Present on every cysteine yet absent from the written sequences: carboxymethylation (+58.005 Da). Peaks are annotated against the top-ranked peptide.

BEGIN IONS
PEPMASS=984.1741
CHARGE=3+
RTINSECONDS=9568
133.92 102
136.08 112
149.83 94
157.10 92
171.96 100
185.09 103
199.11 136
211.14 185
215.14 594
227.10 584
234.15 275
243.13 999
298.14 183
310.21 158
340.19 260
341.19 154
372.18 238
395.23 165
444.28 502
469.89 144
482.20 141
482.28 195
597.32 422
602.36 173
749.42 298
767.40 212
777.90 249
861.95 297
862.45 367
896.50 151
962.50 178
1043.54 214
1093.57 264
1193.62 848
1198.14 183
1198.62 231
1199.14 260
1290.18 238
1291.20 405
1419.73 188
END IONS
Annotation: 234.15 y2+; 444.28 y4+; 602.36 y6+; 749.42 y7+; 896.50 y8+; 1193.62 y11+; 597.32 y11++; 777.90 y14++; 861.95 y16++; 1043.54 y19++; 1198.14 y22++; 1290.18 y24++; 243.13 b2+; 372.18 b3+; 215.14 a2+; 157.10 internal-PS-CO; 185.09 internal-PS; 199.11 internal-TP; 211.14 internal-PI; 227.10 internal-EP; 298.14 internal-PEA; 310.21 internal-PIV; 340.19 internal-LPE; 395.23 internal-PSPI; 136.08 immonium Y; 862.45 y16++ M+1
Sequence: IEEPSPIVYSLPAPELPEAFFGTPISK with a sodium ion in place of a proton (+21.982 Da); the site is not settled
Estimated confidence: about even, 40%
Runners-up: nothing close

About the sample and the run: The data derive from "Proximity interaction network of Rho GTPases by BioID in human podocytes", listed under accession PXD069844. The sample was obtained from Homo sapiens. Conditions of this sample: material: immortalized podocytes, streptavidin pulldown; treatment: BioID bait Rac1; genotype: nucleotide-free mutant. Cleavage enzyme: trypsin. The mass spectrometer was Orbitrap Fusion.